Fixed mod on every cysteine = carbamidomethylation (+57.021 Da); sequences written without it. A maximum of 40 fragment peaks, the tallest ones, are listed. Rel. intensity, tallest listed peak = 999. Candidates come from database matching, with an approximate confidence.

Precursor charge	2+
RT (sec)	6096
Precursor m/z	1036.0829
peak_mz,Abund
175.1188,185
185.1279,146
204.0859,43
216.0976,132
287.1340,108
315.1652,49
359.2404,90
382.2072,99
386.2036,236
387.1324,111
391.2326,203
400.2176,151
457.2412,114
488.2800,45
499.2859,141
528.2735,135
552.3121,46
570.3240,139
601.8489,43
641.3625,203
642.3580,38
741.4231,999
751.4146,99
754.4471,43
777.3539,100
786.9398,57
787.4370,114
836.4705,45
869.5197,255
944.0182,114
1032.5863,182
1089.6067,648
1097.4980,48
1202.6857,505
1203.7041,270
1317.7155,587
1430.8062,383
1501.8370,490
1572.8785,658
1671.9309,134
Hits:
* IASQVAALDLGYKPGVEAIR (confident)
Modified residues: none; Elemental formula: C93H155N25O28; Theoretical neutral mass: 2070.1473 Da; Intensity explained: 86%; Bonds covered: 14 of 19; Protein's organism: Mus musculus; Neutral mass: 2070.151 Da
Peak assignments: 175.1188: y1 | 185.1279: b2 | 216.0976: int SQ | 287.1340: int ASQ | 315.1652: int SQV | 359.2404: y3 | 382.2072: b4-H2O | 386.2036: int ASQV | 400.2176: b4 | 488.2800: y4 | 499.2859: b5 | 552.3121: b6-H2O | 570.3240: b6 | 601.8489: y11++ | 641.3625: b7 | 741.4231: y7 | 751.4146: y14++ | 754.4471: b8 | 786.9398: y15++ | 836.4705: y16++ | 869.5197: y8 | 944.0182: y18++ | 1032.5863: y9 | 1089.6067: y10 | 1202.6857: y11 | 1317.7155: y12 | 1430.8062: y13 | 1501.8370: y14 | 1572.8785: y15 | 1671.9309: y16

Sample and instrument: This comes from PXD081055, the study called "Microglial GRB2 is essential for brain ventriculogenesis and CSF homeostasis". Sample from Mus musculus. Conditions of this sample: material: whole brain; genotype: microglia-specific Grb2 knockout (Cx3cr1-Cre Grb2 fl/fl); health: hydrocephalus. Proteolytic enzyme: trypsin. Peptides were fragmented with HCD and the spectra were recorded on Q Exactive Plus.